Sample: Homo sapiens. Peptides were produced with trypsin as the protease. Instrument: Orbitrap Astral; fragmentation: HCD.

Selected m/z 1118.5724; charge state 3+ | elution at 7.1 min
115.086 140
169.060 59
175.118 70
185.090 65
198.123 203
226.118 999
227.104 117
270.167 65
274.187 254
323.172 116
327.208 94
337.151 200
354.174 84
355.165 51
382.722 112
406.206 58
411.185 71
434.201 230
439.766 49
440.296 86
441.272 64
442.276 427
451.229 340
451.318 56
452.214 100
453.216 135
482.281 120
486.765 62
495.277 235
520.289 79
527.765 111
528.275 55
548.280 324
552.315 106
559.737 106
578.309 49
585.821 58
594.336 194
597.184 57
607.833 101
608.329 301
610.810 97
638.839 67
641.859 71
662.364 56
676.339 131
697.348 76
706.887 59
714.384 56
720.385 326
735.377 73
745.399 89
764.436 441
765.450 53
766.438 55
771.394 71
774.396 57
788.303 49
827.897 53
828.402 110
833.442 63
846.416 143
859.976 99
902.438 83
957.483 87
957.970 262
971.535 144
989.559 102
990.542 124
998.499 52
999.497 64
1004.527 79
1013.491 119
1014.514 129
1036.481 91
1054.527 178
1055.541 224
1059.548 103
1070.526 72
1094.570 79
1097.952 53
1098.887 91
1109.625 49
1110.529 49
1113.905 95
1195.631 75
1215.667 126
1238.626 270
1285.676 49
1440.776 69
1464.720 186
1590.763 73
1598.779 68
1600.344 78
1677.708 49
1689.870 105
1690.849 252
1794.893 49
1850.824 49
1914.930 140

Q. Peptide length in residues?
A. Residue count: 27.

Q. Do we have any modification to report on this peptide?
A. Yes, this peptide has a TMTpro tag on the N-terminus.

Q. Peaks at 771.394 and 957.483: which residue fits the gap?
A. gap=186.089; residue=tryptophan (W); residue mass=186.079

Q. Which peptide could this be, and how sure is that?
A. {"(tmtpro)-HPPQPQPQPQPQPQPEPSPWGPLDDVR": "99%"}

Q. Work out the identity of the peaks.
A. 175.118: y1, 270.167: b2++, 274.187: y2, 323.172: PPQ internal, 354.174: QPQ internal, 382.722: b4++, 411.185: PEPS internal, 442.276: b1, 451.229: PQPQ internal, 452.214: PQPE internal, 486.765: b6-NH3++, 495.277: b6++, 527.765: y9++, 548.280: PPQPQ internal, 607.833: b8++, 610.810: y11-H2O++, 676.339: PQPQPQ internal, 697.348: y6-NH3, 714.384: y6, 720.385: b10++, 764.436: b4, 771.394: y7, 957.483: y8, 957.970: y17++, 971.535: b6-H2O, 989.559: b6, 1013.491: y18-NH3++, 1054.527: y9, 1070.526: y19++, 1238.626: y11, 1464.720: y13, 1914.930: y17

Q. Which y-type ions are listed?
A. y1, y2, y6, y7, y8, y9, y11, y13, y17 and y19.

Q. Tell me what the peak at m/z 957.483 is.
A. The identity of the m/z 957.483 peak is y8: the last 8 residues (WGPLDDVR), charge 1+.

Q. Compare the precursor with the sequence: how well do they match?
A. Calculation gives m/z 1118.5711, hence an error of +1.2 ppm.